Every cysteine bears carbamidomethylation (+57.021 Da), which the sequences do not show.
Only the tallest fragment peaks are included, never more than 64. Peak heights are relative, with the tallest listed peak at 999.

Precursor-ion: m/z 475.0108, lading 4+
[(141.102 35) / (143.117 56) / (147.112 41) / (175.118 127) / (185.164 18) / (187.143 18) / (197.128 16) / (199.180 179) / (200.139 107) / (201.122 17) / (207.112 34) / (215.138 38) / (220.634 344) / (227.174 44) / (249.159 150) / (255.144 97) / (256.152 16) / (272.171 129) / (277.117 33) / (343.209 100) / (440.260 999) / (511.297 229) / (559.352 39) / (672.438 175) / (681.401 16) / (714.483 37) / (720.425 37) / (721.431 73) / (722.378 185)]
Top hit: DNKPLGTFELTGIAPAPR
Reliability: very likely
Competing matches: n/a
PTMs: none; Error: +1.9 ppm; Backbone bonds with an ion: 6 of 17; Precursor neutral mass: 1896.014 Da; Order taken from the database: D1-T11, G12-I13
Fragment matches: 175.12 = y1 | 187.14 = LT-CO internal | 197.13 = LT-H2O internal | 215.14 = LT internal | 220.63 = y4++ | 255.14 = y2-NH3 | 256.15 = y5++ | 272.17 = y2 | 277.12 = FE internal | 343.21 = y3 | 440.26 = y4 | 511.30 = y5 | 681.40 = y7

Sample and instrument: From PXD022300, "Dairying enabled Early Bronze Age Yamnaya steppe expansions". Sample details: organism: Homo sapiens; material: dental calculus (ancient). Digestion was done with trypsin. Data acquired on Q Exactive HF.